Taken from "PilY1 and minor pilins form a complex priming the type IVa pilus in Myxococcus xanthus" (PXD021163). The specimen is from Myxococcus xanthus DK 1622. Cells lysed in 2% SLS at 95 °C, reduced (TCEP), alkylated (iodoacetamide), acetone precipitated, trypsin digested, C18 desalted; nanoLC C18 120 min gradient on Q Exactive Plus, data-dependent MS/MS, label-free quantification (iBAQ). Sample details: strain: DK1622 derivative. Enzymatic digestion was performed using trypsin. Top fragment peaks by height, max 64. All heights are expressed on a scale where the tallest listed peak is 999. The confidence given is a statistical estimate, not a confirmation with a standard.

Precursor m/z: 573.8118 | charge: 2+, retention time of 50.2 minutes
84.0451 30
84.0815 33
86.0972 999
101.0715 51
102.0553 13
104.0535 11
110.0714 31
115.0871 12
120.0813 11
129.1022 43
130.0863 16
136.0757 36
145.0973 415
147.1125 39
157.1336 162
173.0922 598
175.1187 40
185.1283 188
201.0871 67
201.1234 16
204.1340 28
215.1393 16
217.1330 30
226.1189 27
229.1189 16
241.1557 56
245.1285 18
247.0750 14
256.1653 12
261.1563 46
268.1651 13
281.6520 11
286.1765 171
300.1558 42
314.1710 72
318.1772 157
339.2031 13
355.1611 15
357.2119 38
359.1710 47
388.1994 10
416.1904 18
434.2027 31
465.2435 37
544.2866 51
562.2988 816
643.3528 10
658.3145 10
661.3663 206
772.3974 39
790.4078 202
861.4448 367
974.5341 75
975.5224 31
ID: TAIAEVPFGGGK (99%)
Mods: none
Chemical formula: C52H83N13O16
Precursor mass error: +0.8 ppm
Bonds covered: 10 of 11
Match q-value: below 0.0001
Protein match: Glu/Leu/Phe/Val dehydrogenase family protein (MXAN_4327, Q1D4C2)
Taxon: Myxococcus xanthus
Measured neutral mass: 1145.609 Da
Order taken from the database: T1-A2
Ion assignments: imm(E-H2O) 84.0451, imm(K-NH3) 84.0815, imm(L/I) 86.0972, imm(E) 102.0553, imm(F) 120.0813, y1-H2O 129.1022, y1-NH3 130.0863, a2 145.0973, y1 147.1125, int AI-CO 157.1336, b2 173.0922, int AI 185.1283, int AE 201.0871, int EV-CO 201.1234, y2 204.1340, int PF-CO 217.1330, int EV 229.1189, int PF 245.1285, int AIA 256.1653, y3 261.1563, b3-H2O 268.1651, y6++ 281.6520, b3 286.1765, int AEV 300.1558, int IAE 314.1710, y4 318.1772, b4-H2O 339.2031, b4 357.2119, int PFGG 359.1710, int PFGGG 416.1904, y5 465.2435, y6 562.2988, y7 661.3663, y8-H2O 772.3974, y8 790.4078, y9 861.4448, y10 974.5341